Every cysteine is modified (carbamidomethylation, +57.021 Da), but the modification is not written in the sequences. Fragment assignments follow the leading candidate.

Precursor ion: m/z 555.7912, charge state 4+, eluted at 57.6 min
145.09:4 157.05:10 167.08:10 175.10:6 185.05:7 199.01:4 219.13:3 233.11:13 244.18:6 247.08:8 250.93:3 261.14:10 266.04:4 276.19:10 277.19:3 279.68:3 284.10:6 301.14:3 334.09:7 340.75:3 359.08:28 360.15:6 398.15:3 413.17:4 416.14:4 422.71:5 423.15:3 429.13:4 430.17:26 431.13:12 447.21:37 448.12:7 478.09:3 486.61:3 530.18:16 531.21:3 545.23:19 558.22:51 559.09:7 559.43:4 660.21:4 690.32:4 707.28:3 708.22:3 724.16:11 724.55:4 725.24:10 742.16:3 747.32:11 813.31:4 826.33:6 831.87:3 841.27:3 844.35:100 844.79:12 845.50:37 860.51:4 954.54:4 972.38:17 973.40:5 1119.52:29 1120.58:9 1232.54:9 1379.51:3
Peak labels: y7 = 844.35, b5 = 558.22, y9 = 1119.52, b3 = 359.08, b4 = 430.17, y4 = 545.23, y8 = 972.38, a5 = 530.18, y6 = 747.32, y1-18 = 157.05, y10 = 1232.54, y9 iso1 = 1120.58, b5 iso1 = 559.09, y7-18 = 826.33, b2 = 244.18, y1 = 175.10, b3 iso1 = 360.15, y7^2 = 422.71, y8 iso1 = 973.40, y11^2 = 690.32, y3 = 416.14, b4-17 = 413.17, y5 = 660.21, y8-18 = 954.54, y14^2 = 831.87, b8 = 841.27, b7 = 742.16, y3-18 = 398.15, b5^2 = 279.68
Peptide: RSDAQPSVFLFKPSDEQLR, probability 99%
Monoisotopic mass: 2219.1335 Da | Explained intensity: 60% | Bond coverage: 15 of 18 | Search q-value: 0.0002 | Precursor neutral mass: 2219.136 Da | Residues whose order the peaks leave open: R1-S2, P6-S7, Q17-L18

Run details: The enzyme used for digestion was trypsin. Fragmented by HCD. Expect fragment mass errors of up to 0.5 m/z.